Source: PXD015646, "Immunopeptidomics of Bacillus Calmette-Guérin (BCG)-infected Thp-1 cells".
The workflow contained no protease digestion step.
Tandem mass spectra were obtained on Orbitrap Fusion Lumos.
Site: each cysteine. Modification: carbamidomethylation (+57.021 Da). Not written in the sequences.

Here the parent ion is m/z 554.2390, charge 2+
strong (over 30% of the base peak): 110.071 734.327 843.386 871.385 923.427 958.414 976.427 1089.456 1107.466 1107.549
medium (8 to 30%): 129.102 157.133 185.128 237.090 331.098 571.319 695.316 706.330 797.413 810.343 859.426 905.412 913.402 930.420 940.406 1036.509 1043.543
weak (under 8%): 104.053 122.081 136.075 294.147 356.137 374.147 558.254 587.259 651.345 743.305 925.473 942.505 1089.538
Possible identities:
- MPRDSFHSM (confidence 99%)
Modifications: none | Chemical formula: C46H70N14O14S2 | Theoretical neutral mass: 1106.4637 Da | Matched intensity: 60% | Cleavages seen: 5 of 8 | Order taken from the database: P2-S5
Peak assignments:
104.053: imm(M)
110.071: imm(H)
237.090: y2
356.137: y3-18
374.147: y3
587.259: b5
706.330: a6
734.327: b6
843.386: a7
871.385: b7
930.420: a8
940.406: b8-18
958.414: b8
976.427: y8
1107.466: p